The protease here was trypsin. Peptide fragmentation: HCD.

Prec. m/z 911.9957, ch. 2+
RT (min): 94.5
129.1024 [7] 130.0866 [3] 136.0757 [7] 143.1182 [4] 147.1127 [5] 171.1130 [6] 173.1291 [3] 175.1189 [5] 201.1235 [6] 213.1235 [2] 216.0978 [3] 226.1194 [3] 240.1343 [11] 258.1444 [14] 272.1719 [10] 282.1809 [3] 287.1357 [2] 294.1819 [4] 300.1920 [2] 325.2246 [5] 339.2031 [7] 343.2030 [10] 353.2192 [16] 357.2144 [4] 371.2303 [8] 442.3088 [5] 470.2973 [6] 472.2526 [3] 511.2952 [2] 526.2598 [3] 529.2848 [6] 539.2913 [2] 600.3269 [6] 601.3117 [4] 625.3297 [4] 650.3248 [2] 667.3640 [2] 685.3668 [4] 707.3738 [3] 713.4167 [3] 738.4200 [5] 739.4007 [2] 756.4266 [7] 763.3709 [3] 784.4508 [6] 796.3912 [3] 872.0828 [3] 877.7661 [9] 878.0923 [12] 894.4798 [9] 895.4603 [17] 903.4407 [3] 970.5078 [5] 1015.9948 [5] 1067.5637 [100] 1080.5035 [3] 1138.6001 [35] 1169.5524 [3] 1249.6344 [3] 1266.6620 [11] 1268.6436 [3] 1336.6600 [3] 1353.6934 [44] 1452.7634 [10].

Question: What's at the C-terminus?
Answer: That is arginine (R).

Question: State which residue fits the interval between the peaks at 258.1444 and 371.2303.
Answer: Gap: 113.0859 | Match: leucine or isoleucine (L/I) | Residue mass: 113.0841

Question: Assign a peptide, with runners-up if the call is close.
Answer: GLSLVSQAPGEALAWAPR
P(correct): 99%

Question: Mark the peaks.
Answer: 143.1182 [a_2]; 171.1130 [b_2]; 173.1291 [internal LS-CO]; 175.1189 [y_1]; 201.1235 [internal LS]; 216.0978 [internal SQ]; 226.1194 [internal APG]; 240.1343 [b_3-H2O]; 258.1444 [b_3]; 272.1719 [y_2]; 282.1809 [internal SLV-H2O]; 287.1357 [internal SQA]; 300.1920 [internal SLV]; 353.2192 [b_4-H2O]; 371.2303 [b_4]; 470.2973 [b_5]; 529.2848 [y_4]; 600.3269 [y_5]; 713.4167 [y_6]; 738.4200 [b_8-H2O]; 739.4007 [b_8-NH3]; 756.4266 [b_8]; 784.4508 [y_7]; 970.5078 [y_9]; 1067.5637 [y_10]; 1138.6001 [y_11]; 1249.6344 [y_12-NH3]; 1266.6620 [y_12]; 1336.6600 [y_13-NH3]; 1353.6934 [y_13]; 1452.7634 [y_14]

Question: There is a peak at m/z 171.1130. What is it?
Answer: The ion b_2 gives the peak at m/z 171.1130; it corresponds to the first 2 residues (GL), charge 1+.